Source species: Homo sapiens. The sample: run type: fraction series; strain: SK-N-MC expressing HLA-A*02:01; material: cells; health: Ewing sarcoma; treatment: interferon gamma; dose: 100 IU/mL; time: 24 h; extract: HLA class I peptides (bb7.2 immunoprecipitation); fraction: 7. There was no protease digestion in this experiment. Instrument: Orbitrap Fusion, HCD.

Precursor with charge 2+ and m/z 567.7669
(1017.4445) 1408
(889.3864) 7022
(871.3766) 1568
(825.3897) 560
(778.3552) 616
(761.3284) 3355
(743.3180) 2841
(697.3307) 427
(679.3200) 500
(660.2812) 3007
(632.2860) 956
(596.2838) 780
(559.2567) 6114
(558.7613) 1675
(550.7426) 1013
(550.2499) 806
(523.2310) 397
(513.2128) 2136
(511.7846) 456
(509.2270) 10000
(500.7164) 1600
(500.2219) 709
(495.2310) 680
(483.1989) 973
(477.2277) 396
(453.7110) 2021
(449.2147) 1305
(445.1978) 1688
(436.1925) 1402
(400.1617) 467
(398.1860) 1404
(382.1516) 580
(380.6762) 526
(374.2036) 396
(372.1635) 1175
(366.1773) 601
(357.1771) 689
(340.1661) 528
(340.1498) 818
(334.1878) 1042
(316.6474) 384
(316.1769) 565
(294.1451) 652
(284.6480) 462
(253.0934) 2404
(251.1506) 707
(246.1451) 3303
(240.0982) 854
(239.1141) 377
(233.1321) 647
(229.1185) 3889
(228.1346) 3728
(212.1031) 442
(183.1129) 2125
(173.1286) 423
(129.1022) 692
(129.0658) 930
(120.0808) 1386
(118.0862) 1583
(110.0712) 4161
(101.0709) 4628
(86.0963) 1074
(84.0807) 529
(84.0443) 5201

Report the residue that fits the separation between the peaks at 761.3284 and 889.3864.
The peaks are 128.0580 apart, matching glutamine (Q) with residue mass 128.0586.

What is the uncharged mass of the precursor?
1133.519 Da, found by subtracting 1.00728 from the m/z and multiplying the difference by 2.

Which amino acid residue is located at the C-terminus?
That is valine (V).

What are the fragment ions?
y(1) +V (118.0862), y(2) +Q (246.1451), y(3) +Q (374.2036), b(3) +M(+15.99)LH (398.1860), b(4) +D (513.2128), b(5) +F (660.2812), b(6) +T (761.3284), b(7) +Q (889.3864), b(7)++ (445.1978), b(8) +Q (1017.4445), b(8)++ (509.2270), y(2)-H2O (228.1346), y(2)-NH3 (229.1185), y(3)-NH3 (357.1771), b(3)-CH4SO (334.1878), b(4)-CH4SO (449.2147), b(5)-CH4SO (596.2838), b(6)-CH4SO (697.3307), b(6)-H2O (743.3180), b(6)-H2O++ (372.1635), b(7)-CH4SO (825.3897), b(7)-H2O (871.3766), b(7)-H2O++ (436.1925), b(8)-H2O++ (500.2219), b(8)-NH3++ (500.7164), a(2) (233.1321), a(5) (632.2860), precursor-H2O++ (558.7613), precursor-NH3++ (559.2567), internal LH (251.1506), internal HD (253.0934), internal LHD (366.1773), internal HDF (400.1617), immonium Q-NH3 (84.0443), immonium L/I (86.0963), immonium Q (101.0709), immonium H (110.0712), immonium F (120.0808)

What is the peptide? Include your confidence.
- M(+15.99)LHDFTQQV (0.99)

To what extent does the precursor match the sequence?
Computed m/z 567.7660, giving +1.5 ppm error.

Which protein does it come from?
Phosphatidylinositol 4,5-bisphosphate 3-kinase catalytic subunit gamma isoform (PIK3CG, P48736), residues 728 to 736.